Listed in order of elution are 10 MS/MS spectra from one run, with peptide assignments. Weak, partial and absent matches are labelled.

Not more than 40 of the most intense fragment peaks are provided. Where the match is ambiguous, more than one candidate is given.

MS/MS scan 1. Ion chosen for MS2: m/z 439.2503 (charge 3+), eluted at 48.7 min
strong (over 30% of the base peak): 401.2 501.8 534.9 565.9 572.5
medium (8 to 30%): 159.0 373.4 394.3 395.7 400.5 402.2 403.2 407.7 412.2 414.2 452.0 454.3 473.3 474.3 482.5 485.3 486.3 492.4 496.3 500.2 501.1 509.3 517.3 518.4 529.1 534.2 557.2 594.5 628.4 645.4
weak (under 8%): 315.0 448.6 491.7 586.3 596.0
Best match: DAKVAWQEKLK (high, 99%)
PTMs: none
Mass error: -0.4 ppm
Matched intensity: 38%
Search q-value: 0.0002
Ions assigned:
- W immonium, 159.0
- b7++, 400.5
- y10+++, 401.2
- b4+, 414.2
- y7++, 452.0
- b5+, 485.3
- y8++, 501.8
- y4+, 517.3
- y4+ M+1, 518.4
- b9++, 529.1
- y5+, 645.4

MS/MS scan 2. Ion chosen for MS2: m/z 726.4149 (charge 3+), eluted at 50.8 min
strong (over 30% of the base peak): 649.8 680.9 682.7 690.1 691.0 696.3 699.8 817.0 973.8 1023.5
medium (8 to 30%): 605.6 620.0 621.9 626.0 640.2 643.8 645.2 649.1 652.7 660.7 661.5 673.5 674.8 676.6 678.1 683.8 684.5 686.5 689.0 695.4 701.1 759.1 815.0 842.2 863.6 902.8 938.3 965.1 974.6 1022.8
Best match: VKKNTKVSNKYIIDATAAVN (fairly high, 90%)
PTMs: none
Mass error: +0.6 ppm
Matched intensity: 33%
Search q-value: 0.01
Ions assigned:
- b18+++, 649.8
- b19+++, 682.7
- b13++, 759.1
- b17++, 938.3
- b18++, 973.8
- b19++, 1023.5

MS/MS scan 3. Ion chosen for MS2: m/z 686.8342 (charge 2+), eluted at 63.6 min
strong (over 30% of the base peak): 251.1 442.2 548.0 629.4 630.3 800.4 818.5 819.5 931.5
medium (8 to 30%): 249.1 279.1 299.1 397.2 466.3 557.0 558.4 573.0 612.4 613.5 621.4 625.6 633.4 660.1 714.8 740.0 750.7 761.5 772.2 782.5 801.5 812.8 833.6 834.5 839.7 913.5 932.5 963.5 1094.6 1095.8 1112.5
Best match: DYYLGKKEDEL (high, 99%)
PTMs: none
Mass error: -1.4 ppm
Matched intensity: 58%
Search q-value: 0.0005
Ions assigned:
- a2+, 251.1
- b2+, 279.1
- b3+, 442.2
- y8++, 466.3
- y9++, 548.0
- b9++, 557.0
- b5+, 612.4
- b10++, 621.4
- y10++, 629.4
- y5+, 633.4
- y6+, 761.5
- y7+, 818.5
- y7+ M+1, 819.5
- y8+, 931.5
- y8+ M+1, 932.5
- y9+, 1094.6
- b9+, 1112.5

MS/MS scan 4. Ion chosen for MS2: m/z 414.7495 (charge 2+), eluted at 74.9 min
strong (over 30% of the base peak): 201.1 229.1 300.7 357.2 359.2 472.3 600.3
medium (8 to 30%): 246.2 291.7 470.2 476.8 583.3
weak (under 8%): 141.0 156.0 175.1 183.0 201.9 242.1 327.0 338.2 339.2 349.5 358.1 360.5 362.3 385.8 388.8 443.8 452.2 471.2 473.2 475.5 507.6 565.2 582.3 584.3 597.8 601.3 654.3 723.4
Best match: DIQLLAR (high, 99%)
PTMs: none
Mass error: -2.5 ppm
Matched intensity: 83%
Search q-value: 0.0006
Ions assigned:
- y1+, 175.1
- a2+, 201.1
- b2+, 229.1
- y2+, 246.2
- y5++, 300.7
- b3-H2O+, 339.2
- b3+, 357.2
- b3+ M+1, 358.1
- y3+, 359.2
- b4-H2O+, 452.2
- b4+, 470.2
- b4+ M+1, 471.2
- y4+, 472.3
- y4+ M+1, 473.2
- b5+, 583.3
- b5+ M+1, 584.3
- y5+, 600.3
- y5+ M+1, 601.3
- b6+, 654.3

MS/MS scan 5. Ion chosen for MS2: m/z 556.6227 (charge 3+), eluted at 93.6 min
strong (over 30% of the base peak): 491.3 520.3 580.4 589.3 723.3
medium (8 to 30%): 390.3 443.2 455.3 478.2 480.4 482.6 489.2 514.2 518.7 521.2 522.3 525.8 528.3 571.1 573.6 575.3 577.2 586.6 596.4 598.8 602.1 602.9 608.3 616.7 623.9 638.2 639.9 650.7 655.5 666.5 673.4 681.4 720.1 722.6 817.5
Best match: DALRFTLC[Carbamidomethyl]SLTTGGR (fairly high, 90%)
PTMs: carbamidomethylation on C8
Mass error: +0.1 ppm
Matched intensity: 25%
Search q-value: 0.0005
Ions assigned:
- y4+, 390.3
- b8++, 489.2
- y5+, 491.3
- b10-H2O++, 580.4
- b10++, 589.3
- b11++, 639.9
- b7+, 817.5

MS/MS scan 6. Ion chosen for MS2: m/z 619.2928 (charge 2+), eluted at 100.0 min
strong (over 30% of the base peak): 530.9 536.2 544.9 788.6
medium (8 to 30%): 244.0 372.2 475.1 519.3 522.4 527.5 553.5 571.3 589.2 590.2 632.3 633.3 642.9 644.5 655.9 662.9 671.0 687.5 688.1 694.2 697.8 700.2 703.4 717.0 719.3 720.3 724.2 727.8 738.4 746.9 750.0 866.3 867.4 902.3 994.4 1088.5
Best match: DQQFLRNWM (high, 99%)
PTMs: none
Mass error: +0.1 ppm
Matched intensity: 41%
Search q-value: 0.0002
Ions assigned:
- b2+, 244.0
- b3+, 372.2
- b4+, 519.3
- b8++, 544.9
- y4-NH3+, 589.2
- b5+, 632.3
- y5+, 719.3
- y5+ M+1, 720.3
- b6+, 788.6
- y6+, 866.3
- y6+ M+1, 867.4
- b7+, 902.3
- y7+, 994.4
- b8+, 1088.5

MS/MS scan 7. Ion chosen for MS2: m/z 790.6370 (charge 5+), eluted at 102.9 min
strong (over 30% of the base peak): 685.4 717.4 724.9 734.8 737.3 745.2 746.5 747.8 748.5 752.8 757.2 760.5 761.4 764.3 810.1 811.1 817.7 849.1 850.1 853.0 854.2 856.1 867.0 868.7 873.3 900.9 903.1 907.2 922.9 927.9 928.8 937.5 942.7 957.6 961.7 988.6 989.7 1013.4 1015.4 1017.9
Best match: not identified

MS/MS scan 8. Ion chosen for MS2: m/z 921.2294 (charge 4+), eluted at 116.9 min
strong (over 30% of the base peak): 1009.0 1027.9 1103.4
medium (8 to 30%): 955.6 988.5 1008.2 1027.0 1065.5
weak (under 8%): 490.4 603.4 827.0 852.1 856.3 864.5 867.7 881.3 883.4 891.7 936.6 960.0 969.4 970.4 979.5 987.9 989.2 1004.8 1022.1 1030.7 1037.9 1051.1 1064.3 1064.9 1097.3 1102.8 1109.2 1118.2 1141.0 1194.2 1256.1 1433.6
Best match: DFINLGPESTVC[Carbamidomethyl]LYGVIKELPEGKSAPGNHELVV (fairly high, 90%)
PTMs: carbamidomethylation on C12
Mass error: +3.4 ppm
Matched intensity: 16%
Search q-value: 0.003
Ions assigned:
- b4+, 490.4
- b5+, 603.4
- y8+, 864.5
- b9-H2O+, 955.6
- y19++, 1009.0

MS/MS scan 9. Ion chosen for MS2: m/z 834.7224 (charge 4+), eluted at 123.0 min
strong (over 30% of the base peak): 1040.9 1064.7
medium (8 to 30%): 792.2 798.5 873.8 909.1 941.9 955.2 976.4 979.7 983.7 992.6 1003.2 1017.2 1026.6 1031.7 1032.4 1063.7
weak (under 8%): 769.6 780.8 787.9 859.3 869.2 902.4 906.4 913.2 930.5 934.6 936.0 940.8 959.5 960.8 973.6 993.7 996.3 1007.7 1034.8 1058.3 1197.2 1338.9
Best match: DGASALVLMSAAKVKELGLKPLAKIIGWGEAAQ (low, 60%)
Ions assigned:
- b26+++ or y17-H2O++, 873.8
- b21-H2O++ or y30+++, 1031.7
- b21++, 1040.9

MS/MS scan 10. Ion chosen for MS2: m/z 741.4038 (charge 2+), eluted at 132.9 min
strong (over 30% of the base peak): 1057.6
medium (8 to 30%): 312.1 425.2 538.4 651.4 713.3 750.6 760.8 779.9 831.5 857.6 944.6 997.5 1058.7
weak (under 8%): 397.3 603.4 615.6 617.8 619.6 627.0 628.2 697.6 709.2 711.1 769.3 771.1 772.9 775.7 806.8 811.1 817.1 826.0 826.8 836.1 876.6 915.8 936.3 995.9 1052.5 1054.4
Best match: DVPLPPIVLGQYGN (fairly high, 90%)
PTMs: none
Mass error: +0.3 ppm
Matched intensity: 49%
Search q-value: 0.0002
Ions assigned:
- b3+, 312.1
- a4+, 397.3
- b4+, 425.2
- y5+, 538.4
- y6+, 651.4
- b8+, 831.5
- b9+, 944.6
- y10+, 1057.6
- y10+ M+1, 1058.7

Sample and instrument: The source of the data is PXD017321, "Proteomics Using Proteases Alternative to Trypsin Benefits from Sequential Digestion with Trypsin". This sample is of Schizosaccharomyces pombe OY26 origin. Sample details: strain: oy26; material: whole cell lysate; extract: in-gel digest with AspN. For digestion, Asp-N was used. Mass spectrometer LTQ Orbitrap Elite, fragmentation CID. Fragment tolerance: 0.5 m/z.